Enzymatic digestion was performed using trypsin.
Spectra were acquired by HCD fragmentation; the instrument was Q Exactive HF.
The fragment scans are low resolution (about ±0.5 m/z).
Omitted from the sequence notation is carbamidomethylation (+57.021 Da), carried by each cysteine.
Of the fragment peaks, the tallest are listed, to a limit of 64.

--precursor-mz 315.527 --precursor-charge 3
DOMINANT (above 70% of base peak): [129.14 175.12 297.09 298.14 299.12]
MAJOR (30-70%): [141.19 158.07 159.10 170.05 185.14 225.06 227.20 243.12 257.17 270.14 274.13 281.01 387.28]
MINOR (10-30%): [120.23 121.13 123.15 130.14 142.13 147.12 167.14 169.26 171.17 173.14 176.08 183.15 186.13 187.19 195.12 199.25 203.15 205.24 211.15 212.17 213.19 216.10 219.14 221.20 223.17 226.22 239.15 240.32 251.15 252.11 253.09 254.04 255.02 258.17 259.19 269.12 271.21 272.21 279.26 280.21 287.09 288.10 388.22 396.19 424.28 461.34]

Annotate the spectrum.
[(129.14, "b2++"), (175.12, "y1"), (243.12, "y4++"), (257.17, "b2"), (274.13, "y2"), (387.28, "y3"), (388.22, "y3 13C"), (461.34, "b4")]

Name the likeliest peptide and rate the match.
- KQFGPLVR (prob. 0.99)

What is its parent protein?
V-type proton ATPase subunit C 1 (ATP6V1C1, P21283), residues 274 to 281.